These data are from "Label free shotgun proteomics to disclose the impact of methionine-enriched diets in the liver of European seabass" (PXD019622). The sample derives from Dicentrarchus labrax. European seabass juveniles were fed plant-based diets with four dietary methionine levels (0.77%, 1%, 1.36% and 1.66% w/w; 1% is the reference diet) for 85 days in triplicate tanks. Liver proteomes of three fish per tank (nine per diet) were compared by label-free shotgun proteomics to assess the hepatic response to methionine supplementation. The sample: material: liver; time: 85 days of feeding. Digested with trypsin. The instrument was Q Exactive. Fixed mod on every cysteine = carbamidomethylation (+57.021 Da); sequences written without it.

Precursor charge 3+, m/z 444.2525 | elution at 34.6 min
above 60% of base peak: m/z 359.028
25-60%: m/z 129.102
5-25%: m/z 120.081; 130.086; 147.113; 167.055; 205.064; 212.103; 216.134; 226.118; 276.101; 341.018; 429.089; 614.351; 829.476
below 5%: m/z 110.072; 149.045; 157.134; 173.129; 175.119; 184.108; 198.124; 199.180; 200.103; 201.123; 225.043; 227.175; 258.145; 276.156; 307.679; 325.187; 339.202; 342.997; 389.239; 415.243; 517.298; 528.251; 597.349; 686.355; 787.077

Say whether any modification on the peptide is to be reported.
Affirmative: oxidation on M1.

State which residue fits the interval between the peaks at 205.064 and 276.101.
The difference is 71.037, which corresponds to alanine (A), residue mass 71.037.

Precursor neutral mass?
1329.736 Da, obtained as 3 × (m/z − 1.00728).

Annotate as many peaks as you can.
129.102 is y1-H2O, 130.086 is y1-NH3, 147.113 is y1, 205.064 is b2, 212.103 is b3-CH4SO, 258.145 is y2-H2O, 276.101 is b3, 276.156 is y2, 307.679 is y5++, 325.187 is b4-CH4SO, 339.202 is internal PQL, 389.239 is y3, 415.243 is y7++, 517.298 is y4, 614.351 is y5, 829.476 is y7

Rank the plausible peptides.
{"M[+15.9949]GALISKPQLEK": 0.99}

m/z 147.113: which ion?
m/z 147.113 is y1: the last residue (K), charge 1+.

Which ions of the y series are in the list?
y1, y2, y3, y4, y5 and y7.

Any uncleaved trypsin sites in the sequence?
None present.